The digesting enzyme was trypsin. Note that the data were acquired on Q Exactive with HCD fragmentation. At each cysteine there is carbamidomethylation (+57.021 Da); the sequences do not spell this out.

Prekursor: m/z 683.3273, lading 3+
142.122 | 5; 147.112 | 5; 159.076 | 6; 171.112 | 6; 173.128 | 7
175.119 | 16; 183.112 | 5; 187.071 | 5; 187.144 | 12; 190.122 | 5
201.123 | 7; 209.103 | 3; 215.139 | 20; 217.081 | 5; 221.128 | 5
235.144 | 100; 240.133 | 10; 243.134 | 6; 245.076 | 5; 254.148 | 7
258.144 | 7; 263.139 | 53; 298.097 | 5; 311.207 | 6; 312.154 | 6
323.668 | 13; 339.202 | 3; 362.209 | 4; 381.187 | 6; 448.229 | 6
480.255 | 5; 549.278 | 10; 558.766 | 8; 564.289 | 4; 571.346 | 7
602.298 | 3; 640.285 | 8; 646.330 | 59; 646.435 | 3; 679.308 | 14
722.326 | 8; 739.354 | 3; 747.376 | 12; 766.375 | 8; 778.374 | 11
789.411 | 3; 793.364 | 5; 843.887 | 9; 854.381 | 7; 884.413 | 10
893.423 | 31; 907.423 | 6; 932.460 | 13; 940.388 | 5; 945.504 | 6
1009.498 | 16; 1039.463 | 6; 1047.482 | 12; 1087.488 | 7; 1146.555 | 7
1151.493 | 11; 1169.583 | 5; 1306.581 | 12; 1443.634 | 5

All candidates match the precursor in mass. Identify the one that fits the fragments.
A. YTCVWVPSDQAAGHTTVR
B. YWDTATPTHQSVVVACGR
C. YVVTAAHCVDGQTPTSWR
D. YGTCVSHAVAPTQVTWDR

C: YVVTAAHCVDGQTPTSWR. Matched b and y fragment ions: 1 for A, 1 for B, 18 for C and 1 for D.

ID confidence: confident
Peaks accounted for:
| m/z | ion |
|---|---|
| 173.128 | int(VT-CO) |
| 175.119 | y1 |
| 183.112 | int(VT-H2O) |
| 201.123 | int(VT) |
| 209.103 | int(AH) |
| 235.144 | a2 |
| 263.139 | b2 |
| 298.097 | int(HC) |
| 323.668 | y5(2+) |
| 362.209 | b3 |
| 381.187 | int(TAAH) |
| 448.229 | y3 |
| 549.278 | y4 |
| 558.766 | b10(2+) |
| 646.330 | y5 |
| 722.326 | y12(2+) |
| 747.376 | y6 |
| 793.364 | y14(2+) |
| 843.887 | y15(2+) |
| 884.413 | b8-H2O |
| 893.423 | y16(2+) |
| 932.460 | y8 |
| 1047.482 | y9 |
| 1146.555 | y10 |
| 1306.581 | y11 |
| 1443.634 | y12 |